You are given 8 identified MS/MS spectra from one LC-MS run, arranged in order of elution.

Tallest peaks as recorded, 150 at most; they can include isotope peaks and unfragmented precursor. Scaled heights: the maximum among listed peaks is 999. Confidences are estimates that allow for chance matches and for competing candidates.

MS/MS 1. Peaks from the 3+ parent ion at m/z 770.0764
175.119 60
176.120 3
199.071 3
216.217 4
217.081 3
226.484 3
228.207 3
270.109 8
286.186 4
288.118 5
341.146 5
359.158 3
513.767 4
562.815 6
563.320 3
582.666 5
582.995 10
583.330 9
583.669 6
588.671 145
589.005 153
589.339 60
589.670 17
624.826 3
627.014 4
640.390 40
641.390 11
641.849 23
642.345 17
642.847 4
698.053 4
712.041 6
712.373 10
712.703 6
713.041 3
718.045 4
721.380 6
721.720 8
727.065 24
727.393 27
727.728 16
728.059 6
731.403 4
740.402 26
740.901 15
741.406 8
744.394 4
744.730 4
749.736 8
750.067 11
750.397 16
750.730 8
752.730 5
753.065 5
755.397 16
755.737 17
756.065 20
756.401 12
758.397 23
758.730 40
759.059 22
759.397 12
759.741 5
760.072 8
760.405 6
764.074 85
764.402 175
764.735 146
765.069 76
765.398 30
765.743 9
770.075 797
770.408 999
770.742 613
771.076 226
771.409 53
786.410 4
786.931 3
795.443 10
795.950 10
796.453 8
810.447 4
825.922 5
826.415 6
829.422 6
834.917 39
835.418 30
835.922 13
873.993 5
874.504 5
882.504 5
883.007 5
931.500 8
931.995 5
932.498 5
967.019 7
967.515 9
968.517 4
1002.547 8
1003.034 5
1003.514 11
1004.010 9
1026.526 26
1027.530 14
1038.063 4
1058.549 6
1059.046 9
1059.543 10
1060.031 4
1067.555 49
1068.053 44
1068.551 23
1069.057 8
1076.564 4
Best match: ESAAADKRPTVRPSSDVTHKR
Conf.: 90%
Annotated peaks:
| m/z | ion |
|---|---|
| 175.119 | y1 |
| 640.390 | y5 |
| 1026.526 | y9 |
| 513.767 | y9++ |
| 740.402 | y13++ |
| 882.504 | y15++ |
| 698.053 | y19+++ |
| 727.065 | y20+++ |
| 217.081 | b2 |
| 288.118 | b3 |
| 359.158 | b4 |
| 829.422 | b8 |
| 641.849 | b12++ |
| 834.917 | b16++ |
| 1003.514 | b19++ |
| 1067.555 | b20++ |
| 286.186 | y2-NH3 |
| 731.403 | y13-H2O++ |
| 873.993 | y15-NH3++ |
| 931.500 | y16-NH3++ |
| 967.019 | y17-NH3++ |
| 1002.547 | y18-NH3++ |
| 1038.063 | y19-NH3++ |
| 199.071 | b2-H2O |
| 270.109 | b3-H2O |
| 341.146 | b4-H2O |
| 825.922 | b16-H2O++ |
| 826.415 | b16-NH3++ |
| 1058.549 | b20-H2O++ |
| 1059.046 | b20-NH3++ |
| 764.074 | p-H2O+++ |
| 764.402 | p-NH3+++ |
| 770.075 | p+++ |
| 176.120 | y1 13C |
| 641.390 | y5 13C |
| 642.345 | b12++ 13C |
| 642.847 | b12++ 13C2 |
| 727.393 | y20+++ 13C |
| 727.728 | y20+++ 13C2 |
| 728.059 | y20+++ 13C3 |
| 740.901 | y13++ 13C |
| 741.406 | y13++ 13C2 |
| 764.735 | p-NH3+++ 13C |
| 765.069 | p-NH3+++ 13C2 |
| 765.398 | p-NH3+++ 13C3 |
| 770.408 | p+++ 13C |
| 770.742 | p+++ 13C2 |
| 771.076 | p+++ 13C3 |
| 835.418 | b16++ 13C |
| 835.922 | b16++ 13C2 |
| 883.007 | y15++ 13C |
| 931.995 | y16-NH3++ 13C |
| 932.498 | y16-NH3++ 13C2 |
| 967.515 | y17-NH3++ 13C |
| 1004.010 | b19++ 13C |
| 1027.530 | y9 13C |
| 1059.543 | b20-NH3++ 13C |
| 1068.053 | b20++ 13C |
| 1068.551 | b20++ 13C2 |
| 1069.057 | b20++ 13C3 |

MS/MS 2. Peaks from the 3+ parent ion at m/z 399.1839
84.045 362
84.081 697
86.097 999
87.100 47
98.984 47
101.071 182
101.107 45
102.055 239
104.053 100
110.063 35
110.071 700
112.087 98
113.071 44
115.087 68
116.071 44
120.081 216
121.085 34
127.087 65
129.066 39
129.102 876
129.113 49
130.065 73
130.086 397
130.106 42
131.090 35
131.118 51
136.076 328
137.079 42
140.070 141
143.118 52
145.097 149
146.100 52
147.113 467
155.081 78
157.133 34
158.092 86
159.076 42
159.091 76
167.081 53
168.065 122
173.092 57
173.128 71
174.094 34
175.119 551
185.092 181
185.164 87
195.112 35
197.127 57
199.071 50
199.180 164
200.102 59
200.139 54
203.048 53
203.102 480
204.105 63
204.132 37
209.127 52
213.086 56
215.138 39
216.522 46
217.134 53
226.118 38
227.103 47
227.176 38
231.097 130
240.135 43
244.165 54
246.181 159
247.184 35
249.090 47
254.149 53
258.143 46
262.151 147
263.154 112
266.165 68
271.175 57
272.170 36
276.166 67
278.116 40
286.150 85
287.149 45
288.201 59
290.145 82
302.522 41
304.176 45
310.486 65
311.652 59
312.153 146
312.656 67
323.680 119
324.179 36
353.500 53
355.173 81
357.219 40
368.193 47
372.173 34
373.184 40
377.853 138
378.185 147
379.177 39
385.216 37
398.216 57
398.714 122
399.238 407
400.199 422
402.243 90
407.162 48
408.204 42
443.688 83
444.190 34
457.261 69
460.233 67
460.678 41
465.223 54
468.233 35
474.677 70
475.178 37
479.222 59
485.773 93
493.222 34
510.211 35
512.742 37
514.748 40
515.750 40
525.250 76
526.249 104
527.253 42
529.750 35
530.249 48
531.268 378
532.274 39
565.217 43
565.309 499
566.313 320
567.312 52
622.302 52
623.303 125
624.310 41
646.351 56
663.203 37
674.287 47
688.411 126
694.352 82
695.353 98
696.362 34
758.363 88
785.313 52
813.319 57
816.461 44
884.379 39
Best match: M[Oxidation]ESWDREVK
Conf.: 90%
Annotated peaks:
| m/z | ion |
|---|---|
| 147.113 | y1 |
| 246.181 | y2 |
| 266.165 | y4++ |
| 646.351 | y5 |
| 323.680 | y5++ |
| 460.233 | y7++ |
| 129.102 | y1-H2O |
| 130.086 | y1-NH3 |
| 408.204 | y6-NH3++ |
| 213.086 | b2-CH4SO |
| 249.090 | a2 |
| 377.853 | p-CH4SO+++ |
| 84.045 | imm(E-H2O) |
| 84.081 | imm(K-NH3) |
| 101.107 | imm(K) |
| 102.055 | imm(E) |
| 104.053 | imm(M) |
| 112.087 | imm(R-NH3) |
| 129.113 | imm(R) |
| 159.091 | imm(W) |
| 131.090 | y1-NH3 13C |
| 247.184 | y2 13C |
| 324.179 | y5++ 13C |
| 378.185 | p-CH4SO+++ 13C |

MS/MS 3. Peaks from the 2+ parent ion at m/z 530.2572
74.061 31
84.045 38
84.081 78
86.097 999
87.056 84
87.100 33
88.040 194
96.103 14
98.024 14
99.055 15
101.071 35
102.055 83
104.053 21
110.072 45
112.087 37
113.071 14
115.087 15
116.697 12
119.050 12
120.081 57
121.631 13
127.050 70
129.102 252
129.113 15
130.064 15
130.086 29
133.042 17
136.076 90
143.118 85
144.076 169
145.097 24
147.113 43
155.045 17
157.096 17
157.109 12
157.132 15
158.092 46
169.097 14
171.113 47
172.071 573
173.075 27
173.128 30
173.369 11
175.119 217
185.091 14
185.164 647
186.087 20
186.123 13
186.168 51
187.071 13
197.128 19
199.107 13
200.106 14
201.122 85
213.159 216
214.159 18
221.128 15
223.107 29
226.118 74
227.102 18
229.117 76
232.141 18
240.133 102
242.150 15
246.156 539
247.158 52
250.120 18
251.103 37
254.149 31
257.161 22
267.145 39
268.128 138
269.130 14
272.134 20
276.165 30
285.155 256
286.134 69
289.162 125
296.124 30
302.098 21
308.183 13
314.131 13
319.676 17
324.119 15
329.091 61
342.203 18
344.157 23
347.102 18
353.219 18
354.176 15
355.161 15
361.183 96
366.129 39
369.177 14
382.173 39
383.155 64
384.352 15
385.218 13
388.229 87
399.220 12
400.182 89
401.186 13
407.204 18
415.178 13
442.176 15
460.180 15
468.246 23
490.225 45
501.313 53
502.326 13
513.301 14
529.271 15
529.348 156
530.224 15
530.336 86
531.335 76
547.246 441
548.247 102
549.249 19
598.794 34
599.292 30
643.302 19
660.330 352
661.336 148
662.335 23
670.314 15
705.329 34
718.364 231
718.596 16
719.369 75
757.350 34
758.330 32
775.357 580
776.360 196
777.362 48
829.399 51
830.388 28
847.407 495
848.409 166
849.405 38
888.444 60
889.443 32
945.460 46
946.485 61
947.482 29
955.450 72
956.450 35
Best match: NGLDLGEDAR
Conf.: 99%
Annotated peaks:
| m/z | ion |
|---|---|
| 175.119 | y1 |
| 246.156 | y2 |
| 361.183 | y3 |
| 490.225 | y4 |
| 547.246 | y5 |
| 660.330 | y6 |
| 775.357 | y7 |
| 888.444 | y8 |
| 945.460 | y9 |
| 172.071 | b2 |
| 285.155 | b3 |
| 400.182 | b4 |
| 157.109 | y1-H2O |
| 158.092 | y1-NH3 |
| 344.157 | y3-NH3 |
| 643.302 | y6-NH3 |
| 757.350 | y7-H2O |
| 758.330 | y7-NH3 |
| 155.045 | b2-NH3 |
| 267.145 | b3-H2O |
| 268.128 | b3-NH3 |
| 382.173 | b4-H2O |
| 383.155 | b4-NH3 |
| 87.056 | a1 |
| 144.076 | a2 |
| 257.161 | a3 |
| 143.118 | GL-CO internal |
| 171.113 | GL internal |
| 187.071 | GE internal |
| 201.122 | LD-CO internal |
| 229.117 | LD internal |
| 302.098 | GED internal |
| 342.203 | LDL internal |
| 399.220 | GLDL internal |
| 415.178 | DLGE internal |
| 84.045 | imm(E-H2O) |
| 86.097 | imm(L/I) |
| 88.040 | imm(D) |
| 102.055 | imm(E) |
| 112.087 | imm(R-NH3) |
| 129.113 | imm(R) |
| 87.100 | imm(L/I) 13C |
| 173.075 | b2 13C |
| 247.158 | y2 13C |
| 269.130 | b3-NH3 13C |
| 401.186 | b4 13C |
| 548.247 | y5 13C |
| 549.249 | y5 13C2 |
| 661.336 | y6 13C |
| 662.335 | y6 13C2 |
| 776.360 | y7 13C |
| 777.362 | y7 13C2 |
| 889.443 | y8 13C |

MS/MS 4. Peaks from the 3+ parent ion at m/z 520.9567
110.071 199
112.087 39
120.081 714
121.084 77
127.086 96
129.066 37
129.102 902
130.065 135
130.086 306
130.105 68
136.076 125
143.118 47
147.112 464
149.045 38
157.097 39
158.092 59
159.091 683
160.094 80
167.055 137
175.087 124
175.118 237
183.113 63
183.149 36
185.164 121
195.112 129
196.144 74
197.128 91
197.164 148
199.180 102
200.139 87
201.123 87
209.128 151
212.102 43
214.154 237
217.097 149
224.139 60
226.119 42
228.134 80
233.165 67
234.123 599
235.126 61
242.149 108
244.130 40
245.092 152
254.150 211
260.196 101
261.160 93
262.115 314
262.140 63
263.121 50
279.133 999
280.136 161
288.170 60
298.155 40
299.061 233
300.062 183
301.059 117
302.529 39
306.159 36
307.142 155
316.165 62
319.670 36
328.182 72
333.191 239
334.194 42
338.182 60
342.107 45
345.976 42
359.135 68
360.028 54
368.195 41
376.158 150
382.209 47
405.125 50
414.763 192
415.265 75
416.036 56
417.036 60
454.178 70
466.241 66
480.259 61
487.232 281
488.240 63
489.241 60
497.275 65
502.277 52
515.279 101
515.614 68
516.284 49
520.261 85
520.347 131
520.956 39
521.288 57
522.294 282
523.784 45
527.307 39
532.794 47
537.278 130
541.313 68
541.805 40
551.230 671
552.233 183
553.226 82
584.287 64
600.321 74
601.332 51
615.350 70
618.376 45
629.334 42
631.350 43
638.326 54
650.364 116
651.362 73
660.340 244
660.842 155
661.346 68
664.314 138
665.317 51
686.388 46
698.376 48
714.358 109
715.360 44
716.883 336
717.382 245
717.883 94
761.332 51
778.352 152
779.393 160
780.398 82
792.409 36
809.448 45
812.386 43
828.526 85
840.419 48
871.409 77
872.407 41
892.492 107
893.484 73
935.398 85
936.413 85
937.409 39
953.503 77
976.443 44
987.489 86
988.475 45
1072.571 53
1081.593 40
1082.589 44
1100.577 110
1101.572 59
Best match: KILREEGPSAFWK
Conf.: 99%
Annotated peaks:
| m/z | ion |
|---|---|
| 147.112 | y1 |
| 333.191 | y2 |
| 480.259 | y3 |
| 638.326 | y5 |
| 319.670 | y5++ |
| 368.195 | y6++ |
| 792.409 | y7 |
| 660.340 | y11++ |
| 716.883 | y12++ |
| 1081.593 | b10 |
| 129.102 | y1-H2O |
| 130.086 | y1-NH3 |
| 316.165 | y2-NH3 |
| 809.448 | b7-NH3 |
| 497.275 | b9-NH3++ |
| 532.794 | b10-NH3++ |
| 515.279 | p-NH3+++ |
| 520.956 | p+++ |
| 112.087 | imm(R-NH3) |
| 120.081 | imm(F) |
| 159.091 | imm(W) |
| 121.084 | imm(F) 13C |
| 130.105 | y1-H2O 13C |
| 160.094 | imm(W) 13C |
| 334.194 | y2 13C |
| 515.614 | p-NH3+++ 13C |
| 521.288 | p+++ 13C |
| 660.842 | y11++ 13C |
| 661.346 | y11++ 13C2 |
| 717.382 | y12++ 13C |
| 717.883 | y12++ 13C2 |
| 1082.589 | b10 13C |

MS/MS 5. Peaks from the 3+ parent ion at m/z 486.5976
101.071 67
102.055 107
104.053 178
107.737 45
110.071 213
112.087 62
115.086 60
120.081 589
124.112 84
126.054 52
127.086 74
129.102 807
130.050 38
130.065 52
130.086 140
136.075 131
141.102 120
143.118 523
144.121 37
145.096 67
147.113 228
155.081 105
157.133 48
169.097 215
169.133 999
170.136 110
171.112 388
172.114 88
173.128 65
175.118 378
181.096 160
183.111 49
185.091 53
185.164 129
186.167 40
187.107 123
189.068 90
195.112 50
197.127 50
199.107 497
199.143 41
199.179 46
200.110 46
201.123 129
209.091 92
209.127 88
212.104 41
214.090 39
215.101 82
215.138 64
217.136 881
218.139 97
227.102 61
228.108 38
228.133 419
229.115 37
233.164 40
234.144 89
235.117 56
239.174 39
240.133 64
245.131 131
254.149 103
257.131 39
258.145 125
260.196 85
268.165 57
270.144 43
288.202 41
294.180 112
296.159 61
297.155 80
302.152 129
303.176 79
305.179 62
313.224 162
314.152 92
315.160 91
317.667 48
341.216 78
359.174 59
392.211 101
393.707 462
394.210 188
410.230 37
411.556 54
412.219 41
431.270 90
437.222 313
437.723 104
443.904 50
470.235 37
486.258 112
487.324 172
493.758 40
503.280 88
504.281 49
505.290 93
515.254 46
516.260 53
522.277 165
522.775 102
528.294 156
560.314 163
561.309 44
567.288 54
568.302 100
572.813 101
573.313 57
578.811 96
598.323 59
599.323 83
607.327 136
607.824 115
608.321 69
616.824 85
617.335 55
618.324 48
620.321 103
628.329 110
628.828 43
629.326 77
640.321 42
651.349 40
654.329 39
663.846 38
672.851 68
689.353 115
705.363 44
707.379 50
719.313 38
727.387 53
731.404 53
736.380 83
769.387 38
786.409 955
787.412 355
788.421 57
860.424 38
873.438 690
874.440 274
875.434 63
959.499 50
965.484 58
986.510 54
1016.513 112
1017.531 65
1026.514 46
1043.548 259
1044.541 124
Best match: IMGLGLSPEEKQR
Conf.: 99%
Annotated peaks:
| m/z | ion |
|---|---|
| 175.118 | y1 |
| 303.176 | y2 |
| 431.270 | y3 |
| 560.314 | y4 |
| 689.353 | y5 |
| 786.409 | y6 |
| 393.707 | y6++ |
| 873.438 | y7 |
| 437.222 | y7++ |
| 986.510 | y8 |
| 493.758 | y8++ |
| 1043.548 | y9 |
| 522.277 | y9++ |
| 578.811 | y10++ |
| 607.327 | y11++ |
| 672.851 | y12++ |
| 245.131 | b2 |
| 302.152 | b3 |
| 769.387 | y6-NH3 |
| 1026.514 | y9-NH3 |
| 598.323 | y11-H2O++ |
| 663.846 | y12-H2O++ |
| 217.136 | a2 |
| 228.133 | GLG internal |
| 240.133 | GLS-H2O internal |
| 258.145 | GLS internal |
| 341.216 | GLGL internal |
| 359.174 | MGLG internal |
| 101.071 | imm(Q) |
| 102.055 | imm(E) |
| 104.053 | imm(M) |
| 112.087 | imm(R-NH3) |
| 218.139 | a2 13C |
| 394.210 | y6++ 13C |
| 437.723 | y7++ 13C |
| 522.775 | y9++ 13C |
| 607.824 | y11++ 13C |
| 608.321 | y11++ 13C2 |
| 787.412 | y6 13C |
| 788.421 | y6 13C2 |
| 874.440 | y7 13C |

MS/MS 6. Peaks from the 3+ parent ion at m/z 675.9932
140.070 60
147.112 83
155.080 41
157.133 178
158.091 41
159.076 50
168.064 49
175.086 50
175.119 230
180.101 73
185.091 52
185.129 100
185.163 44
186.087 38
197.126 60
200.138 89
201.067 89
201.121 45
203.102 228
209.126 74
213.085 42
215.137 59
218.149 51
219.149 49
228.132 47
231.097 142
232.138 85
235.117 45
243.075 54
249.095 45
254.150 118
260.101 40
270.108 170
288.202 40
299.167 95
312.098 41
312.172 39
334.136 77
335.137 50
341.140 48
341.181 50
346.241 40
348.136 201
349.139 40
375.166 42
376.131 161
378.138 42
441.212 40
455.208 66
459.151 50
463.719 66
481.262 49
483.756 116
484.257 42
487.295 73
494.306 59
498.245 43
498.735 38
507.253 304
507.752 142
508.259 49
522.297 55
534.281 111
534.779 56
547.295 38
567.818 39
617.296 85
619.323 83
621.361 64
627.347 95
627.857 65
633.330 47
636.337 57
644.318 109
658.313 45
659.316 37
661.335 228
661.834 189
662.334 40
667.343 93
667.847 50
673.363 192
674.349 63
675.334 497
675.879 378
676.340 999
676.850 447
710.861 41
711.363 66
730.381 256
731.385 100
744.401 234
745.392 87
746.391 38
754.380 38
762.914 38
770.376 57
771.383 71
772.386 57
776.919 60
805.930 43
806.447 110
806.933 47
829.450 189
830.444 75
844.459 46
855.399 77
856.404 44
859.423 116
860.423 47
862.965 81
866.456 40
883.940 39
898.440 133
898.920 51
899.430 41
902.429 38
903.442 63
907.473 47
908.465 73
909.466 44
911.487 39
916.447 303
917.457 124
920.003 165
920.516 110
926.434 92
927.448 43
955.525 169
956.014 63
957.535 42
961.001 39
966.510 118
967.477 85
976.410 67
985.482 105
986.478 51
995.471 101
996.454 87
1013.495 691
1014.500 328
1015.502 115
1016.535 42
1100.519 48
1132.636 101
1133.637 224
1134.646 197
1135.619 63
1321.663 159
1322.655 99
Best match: TEC[Nethylmaleimide]FVPDDKEEYVKAK
Conf.: 85%
Runners-up: anything else - 15%
Annotated peaks:
| m/z | ion |
|---|---|
| 147.112 | y1 |
| 218.149 | y2 |
| 346.241 | y3 |
| 866.456 | y7 |
| 1321.663 | y11 |
| 661.335 | y11++ |
| 710.861 | y12++ |
| 898.440 | y14++ |
| 231.097 | b2 |
| 459.151 | b3 |
| 200.138 | y2-H2O |
| 201.121 | y2-NH3 |
| 213.085 | b2-H2O |
| 203.102 | a2 |
| 661.834 | y11++ 13C |
| 662.334 | y11++ 13C2 |
| 711.363 | y12++ 13C |
| 1322.655 | y11 13C |

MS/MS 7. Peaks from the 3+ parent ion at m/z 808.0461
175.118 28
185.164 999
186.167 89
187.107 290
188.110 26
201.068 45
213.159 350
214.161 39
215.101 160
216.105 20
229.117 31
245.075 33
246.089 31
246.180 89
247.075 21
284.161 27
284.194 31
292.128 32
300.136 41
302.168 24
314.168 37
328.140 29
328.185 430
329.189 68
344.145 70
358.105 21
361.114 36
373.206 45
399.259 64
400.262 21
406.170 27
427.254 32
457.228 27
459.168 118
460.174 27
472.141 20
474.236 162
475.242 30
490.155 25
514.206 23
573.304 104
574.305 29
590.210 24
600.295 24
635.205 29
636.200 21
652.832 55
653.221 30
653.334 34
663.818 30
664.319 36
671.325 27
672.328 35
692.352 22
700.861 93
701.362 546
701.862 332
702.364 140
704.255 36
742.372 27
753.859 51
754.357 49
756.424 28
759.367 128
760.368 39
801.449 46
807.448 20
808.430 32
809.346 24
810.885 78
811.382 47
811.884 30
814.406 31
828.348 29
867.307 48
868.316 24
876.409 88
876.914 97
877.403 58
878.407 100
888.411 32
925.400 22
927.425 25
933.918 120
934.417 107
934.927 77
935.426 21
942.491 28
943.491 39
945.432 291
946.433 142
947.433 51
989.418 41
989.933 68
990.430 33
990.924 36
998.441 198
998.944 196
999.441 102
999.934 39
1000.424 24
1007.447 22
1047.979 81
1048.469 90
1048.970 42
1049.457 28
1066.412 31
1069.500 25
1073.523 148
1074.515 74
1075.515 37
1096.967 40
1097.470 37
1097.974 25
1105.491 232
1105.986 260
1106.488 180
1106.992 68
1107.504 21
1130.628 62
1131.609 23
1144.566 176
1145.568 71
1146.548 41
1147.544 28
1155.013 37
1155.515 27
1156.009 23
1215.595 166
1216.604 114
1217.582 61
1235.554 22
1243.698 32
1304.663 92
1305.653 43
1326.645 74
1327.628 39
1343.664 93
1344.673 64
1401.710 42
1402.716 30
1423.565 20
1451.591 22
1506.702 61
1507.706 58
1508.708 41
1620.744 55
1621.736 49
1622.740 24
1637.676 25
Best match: LVDVEDMNYQAAKGEGEVC[Nethylmaleimide]VK
Conf.: 99%
Annotated peaks:
| m/z | ion |
|---|---|
| 246.180 | y2 |
| 474.236 | y3 |
| 573.304 | y4 |
| 759.367 | y6 |
| 888.411 | y7 |
| 945.432 | y8 |
| 1073.523 | y9 |
| 1144.566 | y10 |
| 1215.595 | y11 |
| 1343.664 | y12 |
| 672.328 | y12++ |
| 1506.702 | y13 |
| 753.859 | y13++ |
| 1620.744 | y14 |
| 810.885 | y14++ |
| 876.409 | y15++ |
| 933.918 | y16++ |
| 998.441 | y17++ |
| 1047.979 | y18++ |
| 1105.491 | y19++ |
| 1155.013 | y20++ |
| 213.159 | b2 |
| 328.185 | b3 |
| 427.254 | b4 |
| 671.325 | b6 |
| 925.400 | b17++ |
| 927.425 | y8-H2O |
| 1326.645 | y12-NH3 |
| 663.818 | y12-NH3++ |
| 989.418 | y17-H2O++ |
| 989.933 | y17-NH3++ |
| 1096.967 | y19-NH3++ |
| 185.164 | a2 |
| 399.259 | a4 |
| 187.107 | VD-CO internal |
| 215.101 | VD internal |
| 229.117 | VE internal |
| 245.075 | ED internal |
| 246.089 | MN internal |
| 247.075 | DM internal |
| 292.128 | YQ internal |
| 314.168 | VDV internal |
| 344.145 | DVE internal |
| 361.114 | DMN internal |
| 406.170 | NYQ internal |
| 459.168 | DVED internal |
| 490.155 | EDMN internal |
| 186.167 | a2 13C |
| 188.110 | VD-CO internal 13C |
| 214.161 | b2 13C |
| 216.105 | VD internal 13C |
| 329.189 | b3 13C |
| 400.262 | a4 13C |
| 460.174 | DVED internal 13C |
| 475.242 | y3 13C |
| 574.305 | y4 13C |
| 664.319 | y12-NH3++ 13C |
| 754.357 | y13++ 13C |
| 760.368 | y6 13C |
| 811.382 | y14++ 13C |
| 811.884 | y14++ 13C2 |
| 876.914 | y15++ 13C |
| 934.417 | y16++ 13C |
| 934.927 | y16++ 13C2 |
| 935.426 | y16++ 13C3 |
| 946.433 | y8 13C |
| 947.433 | y8 13C2 |
| 990.430 | y17-NH3++ 13C |
| 990.924 | y17-NH3++ 13C2 |
| 998.944 | y17++ 13C |
| 999.441 | y17++ 13C2 |
| 999.934 | y17++ 13C3 |
| 1097.470 | y19-NH3++ 13C |
| 1097.974 | y19-NH3++ 13C2 |
| 1105.986 | y19++ 13C |
| 1106.488 | y19++ 13C2 |
| 1106.992 | y19++ 13C3 |
| 1145.568 | y10 13C |
| 1155.515 | y20++ 13C |
| 1156.009 | y20++ 13C2 |
| 1216.604 | y11 13C |
| 1344.673 | y12 13C |
| 1507.706 | y13 13C |
| 1508.708 | y13 13C2 |
| 1621.736 | y14 13C |
| 1622.740 | y14 13C2 |

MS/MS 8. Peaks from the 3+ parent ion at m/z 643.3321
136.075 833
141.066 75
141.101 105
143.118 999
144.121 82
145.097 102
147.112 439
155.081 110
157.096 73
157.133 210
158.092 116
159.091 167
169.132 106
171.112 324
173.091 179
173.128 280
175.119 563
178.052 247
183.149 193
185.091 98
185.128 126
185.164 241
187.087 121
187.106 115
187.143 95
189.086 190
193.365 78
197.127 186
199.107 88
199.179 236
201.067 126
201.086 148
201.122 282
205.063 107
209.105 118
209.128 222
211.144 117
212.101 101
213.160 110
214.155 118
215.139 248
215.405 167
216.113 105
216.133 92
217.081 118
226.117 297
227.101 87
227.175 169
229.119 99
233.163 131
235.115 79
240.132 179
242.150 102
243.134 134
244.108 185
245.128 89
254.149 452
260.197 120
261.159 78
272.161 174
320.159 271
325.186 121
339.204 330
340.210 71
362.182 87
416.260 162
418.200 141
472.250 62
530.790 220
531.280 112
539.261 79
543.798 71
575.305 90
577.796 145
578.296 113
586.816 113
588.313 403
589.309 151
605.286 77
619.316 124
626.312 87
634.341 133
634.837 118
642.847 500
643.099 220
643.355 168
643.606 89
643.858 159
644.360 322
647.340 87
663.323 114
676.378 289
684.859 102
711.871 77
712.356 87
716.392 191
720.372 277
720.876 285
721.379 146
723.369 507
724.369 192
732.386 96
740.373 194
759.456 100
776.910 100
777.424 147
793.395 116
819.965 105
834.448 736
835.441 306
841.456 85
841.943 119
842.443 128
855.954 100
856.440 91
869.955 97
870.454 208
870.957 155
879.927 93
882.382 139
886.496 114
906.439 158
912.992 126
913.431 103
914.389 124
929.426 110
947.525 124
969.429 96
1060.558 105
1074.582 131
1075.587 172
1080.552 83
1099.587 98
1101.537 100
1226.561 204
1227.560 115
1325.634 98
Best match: GITAFIVEKDMPGFSTSK
Conf.: 99%
Annotated peaks:
| m/z | ion |
|---|---|
| 147.112 | y1 |
| 626.312 | y6 |
| 723.369 | y7 |
| 362.182 | y7++ |
| 969.429 | y9 |
| 1226.561 | y11 |
| 1325.634 | y12 |
| 663.323 | y12++ |
| 793.395 | y14++ |
| 171.112 | b2 |
| 272.161 | b3 |
| 1074.582 | b10 |
| 216.133 | y2-H2O |
| 159.091 | y3-H2O++ |
| 254.149 | b3-H2O |
| 325.186 | b4-H2O |
| 472.250 | b5-H2O |
| 143.118 | a2 |
| 320.159 | TAF internal |
| 144.121 | a2 13C |
| 724.369 | y7 13C |
| 1075.587 | b10 13C |
| 1227.560 | y11 13C |

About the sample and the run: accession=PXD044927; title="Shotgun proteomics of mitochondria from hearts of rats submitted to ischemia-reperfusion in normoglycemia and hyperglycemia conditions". In terms of species, the sample is from Rattus norvegicus. Experimental condition: material: cardiac mitochondria; treatment: ex vivo ischemia-reperfusion; medium: hyperglycemic Krebs-Henseleit buffer. The sample was digested using trypsin. Instrument: Q Exactive HF.